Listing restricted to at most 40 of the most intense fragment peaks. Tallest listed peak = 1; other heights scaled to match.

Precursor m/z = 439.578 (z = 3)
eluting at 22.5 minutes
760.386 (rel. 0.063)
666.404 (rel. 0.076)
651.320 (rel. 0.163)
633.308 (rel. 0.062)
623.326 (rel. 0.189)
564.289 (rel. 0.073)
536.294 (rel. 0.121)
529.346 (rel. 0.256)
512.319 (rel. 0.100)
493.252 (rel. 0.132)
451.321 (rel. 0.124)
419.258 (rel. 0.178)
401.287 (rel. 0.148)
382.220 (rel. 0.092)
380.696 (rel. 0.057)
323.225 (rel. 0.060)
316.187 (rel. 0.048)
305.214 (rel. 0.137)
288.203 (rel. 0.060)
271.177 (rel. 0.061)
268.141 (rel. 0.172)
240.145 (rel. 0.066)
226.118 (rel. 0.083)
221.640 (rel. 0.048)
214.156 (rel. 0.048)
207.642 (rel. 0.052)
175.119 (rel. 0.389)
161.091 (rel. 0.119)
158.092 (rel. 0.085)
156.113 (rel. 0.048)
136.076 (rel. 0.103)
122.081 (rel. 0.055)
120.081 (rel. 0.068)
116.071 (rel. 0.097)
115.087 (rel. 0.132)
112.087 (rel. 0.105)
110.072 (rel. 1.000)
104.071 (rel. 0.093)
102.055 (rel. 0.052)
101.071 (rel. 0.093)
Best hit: QHARASHLGLAR - medium, 65%
Measured neutral mass: 1315.712 Da
Peaks accounted for:
760.386 (rel. 0.063) <unknown>
666.404 (rel. 0.076) <y6>
651.320 (rel. 0.163) <unknown>
633.308 (rel. 0.062) <unknown>
623.326 (rel. 0.189) <unknown>
564.289 (rel. 0.073) <unknown>
536.294 (rel. 0.121) <b10^2+>
529.346 (rel. 0.256) <y5>
512.319 (rel. 0.100) <y5-NH3>
493.252 (rel. 0.132) <unknown>
451.321 (rel. 0.124) <unknown>
419.258 (rel. 0.178) <unknown>
401.287 (rel. 0.148) <unknown>
382.220 (rel. 0.092) <unknown>
380.696 (rel. 0.057) <unknown>
323.225 (rel. 0.060) <unknown>
316.187 (rel. 0.048) <unknown>
305.214 (rel. 0.137) <unknown>
288.203 (rel. 0.060) <unknown>
271.177 (rel. 0.061) <unknown>
268.141 (rel. 0.172) <unknown>
240.145 (rel. 0.066) <unknown>
226.118 (rel. 0.083) <unknown>
221.640 (rel. 0.048) <unknown>
214.156 (rel. 0.048) <unknown>
207.642 (rel. 0.052) <unknown>
175.119 (rel. 0.389) <y1>
161.091 (rel. 0.119) <unknown>
158.092 (rel. 0.085) <y1-NH3>
156.113 (rel. 0.048) <unknown>
136.076 (rel. 0.103) <unknown>
122.081 (rel. 0.055) <unknown>
120.081 (rel. 0.068) <unknown>
116.071 (rel. 0.097) <unknown>
115.087 (rel. 0.132) <unknown>
112.087 (rel. 0.105) <imm(R-NH3)>
110.072 (rel. 1.000) <imm(H)>
104.071 (rel. 0.093) <unknown>
102.055 (rel. 0.052) <unknown>
101.071 (rel. 0.093) <a1>

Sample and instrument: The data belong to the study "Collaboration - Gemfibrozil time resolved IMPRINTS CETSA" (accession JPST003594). The specimen is from Homo sapiens. Sample details: strain: PC3; fraction: 7. The enzyme used for digestion was trypsin. For these measurements the instrument was Q Exactive and fragmentation was done by HCD.